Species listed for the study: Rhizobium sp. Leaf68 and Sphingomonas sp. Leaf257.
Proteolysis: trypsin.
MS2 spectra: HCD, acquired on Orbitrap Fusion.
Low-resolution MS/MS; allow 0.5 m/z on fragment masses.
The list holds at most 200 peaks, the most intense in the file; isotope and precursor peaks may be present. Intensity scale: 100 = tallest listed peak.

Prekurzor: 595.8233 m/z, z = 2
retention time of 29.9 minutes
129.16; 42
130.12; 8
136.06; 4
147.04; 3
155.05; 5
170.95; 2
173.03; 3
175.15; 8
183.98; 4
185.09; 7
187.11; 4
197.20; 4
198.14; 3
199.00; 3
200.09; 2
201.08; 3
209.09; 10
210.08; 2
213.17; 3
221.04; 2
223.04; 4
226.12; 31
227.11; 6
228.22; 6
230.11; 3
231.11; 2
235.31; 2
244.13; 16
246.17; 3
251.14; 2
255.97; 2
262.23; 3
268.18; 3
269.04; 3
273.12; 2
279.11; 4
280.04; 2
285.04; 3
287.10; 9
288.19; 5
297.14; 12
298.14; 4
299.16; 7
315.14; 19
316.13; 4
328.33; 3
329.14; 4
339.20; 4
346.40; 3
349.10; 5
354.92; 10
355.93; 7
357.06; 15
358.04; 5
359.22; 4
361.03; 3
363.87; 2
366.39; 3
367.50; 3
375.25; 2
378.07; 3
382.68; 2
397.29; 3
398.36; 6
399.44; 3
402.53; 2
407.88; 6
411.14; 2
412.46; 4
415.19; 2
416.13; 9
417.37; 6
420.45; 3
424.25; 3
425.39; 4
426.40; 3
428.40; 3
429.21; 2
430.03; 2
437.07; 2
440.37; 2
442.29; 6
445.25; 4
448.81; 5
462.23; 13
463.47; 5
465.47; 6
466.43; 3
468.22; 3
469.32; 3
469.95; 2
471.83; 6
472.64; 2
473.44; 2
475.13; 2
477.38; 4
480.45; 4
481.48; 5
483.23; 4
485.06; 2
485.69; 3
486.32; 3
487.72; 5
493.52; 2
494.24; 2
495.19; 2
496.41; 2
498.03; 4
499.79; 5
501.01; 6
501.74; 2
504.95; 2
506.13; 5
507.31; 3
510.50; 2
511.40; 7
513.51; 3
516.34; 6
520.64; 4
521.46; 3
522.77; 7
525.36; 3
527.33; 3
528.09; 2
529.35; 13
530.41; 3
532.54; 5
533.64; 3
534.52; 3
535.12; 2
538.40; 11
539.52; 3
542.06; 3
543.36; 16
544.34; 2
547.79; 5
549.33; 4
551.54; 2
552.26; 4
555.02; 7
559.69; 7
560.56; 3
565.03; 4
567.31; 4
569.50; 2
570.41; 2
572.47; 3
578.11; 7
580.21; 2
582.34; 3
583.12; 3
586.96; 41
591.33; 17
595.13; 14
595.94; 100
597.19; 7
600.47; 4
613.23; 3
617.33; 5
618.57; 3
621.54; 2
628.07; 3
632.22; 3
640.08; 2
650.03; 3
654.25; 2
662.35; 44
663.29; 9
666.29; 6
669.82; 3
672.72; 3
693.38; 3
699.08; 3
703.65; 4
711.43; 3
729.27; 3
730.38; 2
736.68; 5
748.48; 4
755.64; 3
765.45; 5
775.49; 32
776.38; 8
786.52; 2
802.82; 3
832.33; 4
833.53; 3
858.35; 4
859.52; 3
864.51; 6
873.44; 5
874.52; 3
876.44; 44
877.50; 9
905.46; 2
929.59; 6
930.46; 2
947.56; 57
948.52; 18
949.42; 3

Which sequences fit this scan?
DKATLAEISSR [99%]

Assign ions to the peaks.
* 175.15 = y1+ +R
* 262.23 = y2+ +S
* 349.10 = y3+ +S
* 462.23 = y4+ +I
* 591.33 = y5+ +E
* 662.35 = y6+ +A
* 775.49 = y7+ +L
* 876.44 = y8+ +T
* 947.56 = y9+ +A
* 538.40 = y10++ +K
* 244.13 = b2+ +DK
* 315.14 = b3+ +A
* 416.13 = b4+ +T
* 529.35 = b5+ +L
* 929.59 = b9+
* 226.12 = b2-H2O+
* 297.14 = b3-H2O+
* 582.34 = b6-H2O+
* 287.10 = a3+
* 586.96 = prec-H2O++
* 530.41 = b5+ isotope
* 663.29 = y6+ isotope
* 776.38 = y7+ isotope
* 877.50 = y8+ isotope
* 948.52 = y9+ isotope

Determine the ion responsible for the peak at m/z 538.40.
The ion y10++ gives the peak at m/z 538.40; it corresponds to the last 10 residues (KATLAEISSR), charge 2+.

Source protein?
DUF3422 family protein (HLV41_18945, A0A7Y7QYJ4, Sphingomonas sanguinis), residues 58 to 68 (other genes whose proteins hold it: 1).